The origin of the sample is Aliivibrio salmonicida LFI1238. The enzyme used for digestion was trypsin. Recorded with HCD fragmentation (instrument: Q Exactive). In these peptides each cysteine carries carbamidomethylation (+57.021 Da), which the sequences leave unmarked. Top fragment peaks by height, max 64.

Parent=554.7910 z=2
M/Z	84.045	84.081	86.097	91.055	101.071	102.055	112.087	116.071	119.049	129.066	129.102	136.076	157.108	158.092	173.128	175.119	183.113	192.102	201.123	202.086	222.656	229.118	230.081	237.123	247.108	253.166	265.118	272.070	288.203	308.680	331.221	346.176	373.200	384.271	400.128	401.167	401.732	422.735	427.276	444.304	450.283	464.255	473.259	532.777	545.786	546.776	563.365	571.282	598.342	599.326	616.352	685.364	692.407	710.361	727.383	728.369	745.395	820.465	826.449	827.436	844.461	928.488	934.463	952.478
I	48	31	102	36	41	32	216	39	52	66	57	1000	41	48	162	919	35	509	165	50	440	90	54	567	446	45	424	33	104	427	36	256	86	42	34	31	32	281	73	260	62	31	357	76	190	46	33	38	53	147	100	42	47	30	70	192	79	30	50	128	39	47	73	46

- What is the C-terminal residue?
  Arginine (R).

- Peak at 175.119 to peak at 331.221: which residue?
  Subtraction gives 156.102, which matches the residue mass of arginine (R) (156.101).

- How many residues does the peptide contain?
  9 residues.

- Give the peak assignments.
  y_1+ +R = 175.119, y_2+ +R = 331.221, y_3+ +L = 444.304, y_5+ +GD = 616.352, y_5++ = 308.680, y_6+ +E = 745.395, y_6++ = 373.200, y_7+ +V = 844.461, y_7++ = 422.735, y_8++ +T = 473.259, b_2+ +YT = 265.118, b_8+ = 934.463, y_1-H2O+ = 157.108, y_1-NH3+ = 158.092, y_3-NH3+ = 427.276, y_5-H2O+ = 598.342, y_5-NH3+ = 599.326, y_6-H2O+ = 727.383, y_6-NH3+ = 728.369, y_7-H2O+ = 826.449, y_7-NH3+ = 827.436, y_8-NH3+ = 928.488, y_8-H2O++ = 464.255, b_2-H2O+ = 247.108, b_3-H2O+ = 346.176, a_2+ = 237.123, prec-H2O++ = 545.786, int TV-CO = 173.128, int TV-H2O = 183.113, int TV = 201.123, int VE = 229.118, int VEGD = 401.167, Imm-E-H2O = 84.045, Imm-L/I = 86.097, Imm-E = 102.055, Imm-R-NH3 = 112.087, Imm-Y = 136.076

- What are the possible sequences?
  YTVEGDLRR - 0.99

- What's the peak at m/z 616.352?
  mz=616.352; ion=y_5+; description=the last 5 residues (GDLRR), charge 1+

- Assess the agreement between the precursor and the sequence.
  A theoretical m/z of 554.7909 puts the error at +0.2 ppm.